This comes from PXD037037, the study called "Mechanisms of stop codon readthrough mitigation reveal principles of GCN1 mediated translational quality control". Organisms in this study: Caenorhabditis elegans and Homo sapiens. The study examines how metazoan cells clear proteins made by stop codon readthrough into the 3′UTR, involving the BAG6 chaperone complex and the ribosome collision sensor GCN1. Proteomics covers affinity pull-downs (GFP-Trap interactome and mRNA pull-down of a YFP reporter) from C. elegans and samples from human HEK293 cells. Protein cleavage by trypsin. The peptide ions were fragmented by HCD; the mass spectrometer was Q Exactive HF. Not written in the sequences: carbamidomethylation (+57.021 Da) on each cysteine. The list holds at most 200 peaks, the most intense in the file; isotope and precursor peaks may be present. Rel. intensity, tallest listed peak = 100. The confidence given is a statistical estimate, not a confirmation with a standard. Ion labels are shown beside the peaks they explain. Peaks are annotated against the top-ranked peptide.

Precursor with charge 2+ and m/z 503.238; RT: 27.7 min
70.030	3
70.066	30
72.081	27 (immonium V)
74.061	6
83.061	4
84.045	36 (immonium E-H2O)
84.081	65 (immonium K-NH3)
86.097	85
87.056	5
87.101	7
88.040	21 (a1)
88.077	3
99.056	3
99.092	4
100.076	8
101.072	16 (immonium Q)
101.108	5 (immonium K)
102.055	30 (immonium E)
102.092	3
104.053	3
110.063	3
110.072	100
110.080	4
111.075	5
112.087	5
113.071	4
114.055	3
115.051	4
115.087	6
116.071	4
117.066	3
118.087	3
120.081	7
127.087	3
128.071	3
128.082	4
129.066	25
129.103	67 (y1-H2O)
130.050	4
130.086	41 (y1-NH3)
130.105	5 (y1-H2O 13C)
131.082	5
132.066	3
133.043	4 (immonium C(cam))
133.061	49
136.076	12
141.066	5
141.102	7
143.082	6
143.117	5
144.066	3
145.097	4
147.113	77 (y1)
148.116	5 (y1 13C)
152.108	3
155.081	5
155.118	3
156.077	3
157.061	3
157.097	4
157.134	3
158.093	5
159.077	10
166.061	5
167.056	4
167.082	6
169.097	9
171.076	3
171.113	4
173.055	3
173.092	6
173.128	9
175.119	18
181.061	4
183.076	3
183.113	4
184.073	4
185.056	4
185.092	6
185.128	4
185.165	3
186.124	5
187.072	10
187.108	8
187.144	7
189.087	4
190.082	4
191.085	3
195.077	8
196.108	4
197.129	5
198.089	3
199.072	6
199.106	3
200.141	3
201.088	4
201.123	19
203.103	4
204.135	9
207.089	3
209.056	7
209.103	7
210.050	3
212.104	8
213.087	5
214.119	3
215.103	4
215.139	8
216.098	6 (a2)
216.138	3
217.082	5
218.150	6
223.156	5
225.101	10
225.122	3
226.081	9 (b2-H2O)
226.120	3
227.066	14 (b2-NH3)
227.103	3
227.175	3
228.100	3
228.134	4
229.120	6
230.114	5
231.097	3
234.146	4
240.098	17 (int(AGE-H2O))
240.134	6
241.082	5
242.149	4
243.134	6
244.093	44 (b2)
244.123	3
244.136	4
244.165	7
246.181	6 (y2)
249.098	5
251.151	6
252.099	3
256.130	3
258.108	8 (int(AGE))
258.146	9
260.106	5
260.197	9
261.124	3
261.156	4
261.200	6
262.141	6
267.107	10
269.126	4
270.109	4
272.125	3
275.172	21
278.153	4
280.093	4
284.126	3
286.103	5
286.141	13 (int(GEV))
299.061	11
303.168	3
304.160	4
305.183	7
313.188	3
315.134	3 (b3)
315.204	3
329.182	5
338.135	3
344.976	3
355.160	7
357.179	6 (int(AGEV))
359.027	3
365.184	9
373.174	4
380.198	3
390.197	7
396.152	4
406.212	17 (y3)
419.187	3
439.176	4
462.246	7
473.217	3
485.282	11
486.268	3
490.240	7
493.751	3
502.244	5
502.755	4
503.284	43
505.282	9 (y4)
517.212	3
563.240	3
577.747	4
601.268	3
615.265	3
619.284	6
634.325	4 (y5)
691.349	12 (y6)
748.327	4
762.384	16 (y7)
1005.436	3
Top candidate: DQAGEVCVK - high
Formula: C40H68N12O16S
Theoretical neutral mass: 1004.4597 Da
Backbone bonds with an ion: 7 of 8
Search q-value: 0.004
Protein: Long-chain-fatty-acid--CoA ligase (acs-13, V6CLI5)
Protein positions: 532-540
Taxon: Caenorhabditis elegans
Precursor neutral mass: 1004.461 Da